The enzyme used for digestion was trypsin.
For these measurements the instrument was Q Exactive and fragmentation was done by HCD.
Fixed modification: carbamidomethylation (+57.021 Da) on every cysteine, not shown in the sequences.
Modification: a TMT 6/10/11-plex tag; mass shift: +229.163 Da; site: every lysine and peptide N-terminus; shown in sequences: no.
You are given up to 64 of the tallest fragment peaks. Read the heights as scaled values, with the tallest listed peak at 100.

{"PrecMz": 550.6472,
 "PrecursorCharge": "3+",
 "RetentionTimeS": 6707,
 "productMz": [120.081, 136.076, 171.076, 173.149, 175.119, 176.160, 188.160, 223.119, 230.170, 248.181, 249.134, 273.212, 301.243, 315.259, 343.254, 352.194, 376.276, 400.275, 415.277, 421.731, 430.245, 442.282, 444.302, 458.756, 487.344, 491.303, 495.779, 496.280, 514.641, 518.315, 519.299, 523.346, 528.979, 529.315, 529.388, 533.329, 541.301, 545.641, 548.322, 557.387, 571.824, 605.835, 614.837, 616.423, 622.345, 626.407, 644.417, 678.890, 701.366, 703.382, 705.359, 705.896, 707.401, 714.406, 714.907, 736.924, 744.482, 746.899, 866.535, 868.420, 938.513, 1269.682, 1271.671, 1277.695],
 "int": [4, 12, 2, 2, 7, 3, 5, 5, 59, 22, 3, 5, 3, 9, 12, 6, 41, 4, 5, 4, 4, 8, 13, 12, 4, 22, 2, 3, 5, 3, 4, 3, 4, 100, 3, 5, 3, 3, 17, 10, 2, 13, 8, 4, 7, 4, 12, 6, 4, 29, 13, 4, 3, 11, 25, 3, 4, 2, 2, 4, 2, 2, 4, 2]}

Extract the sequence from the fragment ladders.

The precursor at m/z 550.6472, charge 3+, has a neutral mass of 1648.920 Da.

Take water plus a proton (19.018) as the start and read the y series from the C-terminus:
y1 376.276: +357.258 = K(+229.16)
y2 491.303: +115.027 = D
y4 703.382: +212.079 = a gap that fits D + P (order open)
Going from the last y ion to the whole peptide (MH+): 946.55 = residues not identified by this step

b-ion ladder, read starting at the N-terminus, from a single proton (1.007):
b1 343.254: +342.247 = L/I with the terminal +229.16
b2 444.302: +101.048 = T
b3 557.387: +113.085 = L/I
b4 644.417: +87.030 = S

The complement of y 703.382 lies 303.14 from b 644.417: a gap that fits M(+15.99) + R (order open)

These singly charged ions give only part of the sequence: LTLS[303.14 Da][212.079 Da]DK. Any L could be I.

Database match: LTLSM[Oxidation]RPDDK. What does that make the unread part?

Gap 303.14 -> M[Oxidation]R (303.137)
Gap 212.079 -> PD (212.080)
The peptide's calculated mass is 1648.922 Da.

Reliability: almost certain, 99%
Fragment annotation: 529.32 = prec-CH4SO+++ | 230.17 = whole tag | 376.28 = y_1 | 703.38 = y_4 | 491.30 = y_2 | 444.30 = b_2 | 644.42 = b_4 | 343.25 = b_1 | 557.39 = b_3 | 315.26 = a_1 | 352.19 = y_4++ | 421.73 = y_5-NH3++ | 616.42 = a_4 | 626.41 = b_4-H2O | 430.25 = y_5++ | 529.39 = a_3